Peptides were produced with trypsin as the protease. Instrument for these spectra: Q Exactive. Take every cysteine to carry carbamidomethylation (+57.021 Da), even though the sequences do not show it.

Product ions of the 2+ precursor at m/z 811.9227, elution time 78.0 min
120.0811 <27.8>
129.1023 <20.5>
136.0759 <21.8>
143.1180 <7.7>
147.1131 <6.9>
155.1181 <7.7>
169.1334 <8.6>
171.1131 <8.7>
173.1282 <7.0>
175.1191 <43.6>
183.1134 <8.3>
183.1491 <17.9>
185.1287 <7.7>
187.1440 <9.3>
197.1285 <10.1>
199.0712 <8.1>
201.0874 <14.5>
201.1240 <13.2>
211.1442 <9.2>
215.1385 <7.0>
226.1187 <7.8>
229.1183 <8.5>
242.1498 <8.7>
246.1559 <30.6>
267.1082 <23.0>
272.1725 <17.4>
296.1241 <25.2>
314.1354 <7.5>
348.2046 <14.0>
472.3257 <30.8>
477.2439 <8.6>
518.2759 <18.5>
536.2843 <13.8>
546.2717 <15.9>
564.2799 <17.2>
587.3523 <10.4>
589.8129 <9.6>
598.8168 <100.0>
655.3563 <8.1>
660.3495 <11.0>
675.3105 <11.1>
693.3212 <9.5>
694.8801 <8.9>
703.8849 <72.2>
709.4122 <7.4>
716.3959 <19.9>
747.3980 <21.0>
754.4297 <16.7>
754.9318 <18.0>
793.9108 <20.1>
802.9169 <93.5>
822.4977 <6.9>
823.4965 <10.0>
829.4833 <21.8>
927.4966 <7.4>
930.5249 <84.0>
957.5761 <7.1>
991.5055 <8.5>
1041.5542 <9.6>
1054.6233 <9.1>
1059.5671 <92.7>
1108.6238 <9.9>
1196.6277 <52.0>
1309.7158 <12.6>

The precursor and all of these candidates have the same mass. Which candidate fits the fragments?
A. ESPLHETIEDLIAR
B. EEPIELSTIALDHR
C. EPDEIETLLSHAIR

Candidate A, ESPLHETIEDLIAR.

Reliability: near certain
Peaks accounted for: y10(2+) (598.8168); p-H2O(2+) (802.9169); y9 (1059.5671); y8 (930.5249); y12(2+) (703.8849); y10 (1196.6277); y1 (175.1191); y4 (472.3257); y2 (246.1559); b3-H2O (296.1241); int. HE (267.1082); y7 (829.4833); y13(2+) (747.3980); y6 (716.3959); int. PL-CO (183.1491); b5 (564.2799); b5-H2O (546.2717); int. PLH (348.2046); a5 (536.2843); int. DL-CO (201.1240); y11 (1309.7158); b6-H2O (675.3105); y5 (587.3523); int. TI-H2O (197.1285); y9-H2O (1041.5542); y10-H2O(2+) (589.8129); b6 (693.3212); int. TI-CO (187.1440); int. PL (211.1442); y12-H2O(2+) (694.8801); int. PLHE (477.2439); int. DL (229.1183); b2-H2O (199.0712); y11(2+) (655.3563); int. IA (185.1287); b3 (314.1354); int. TI (215.1385)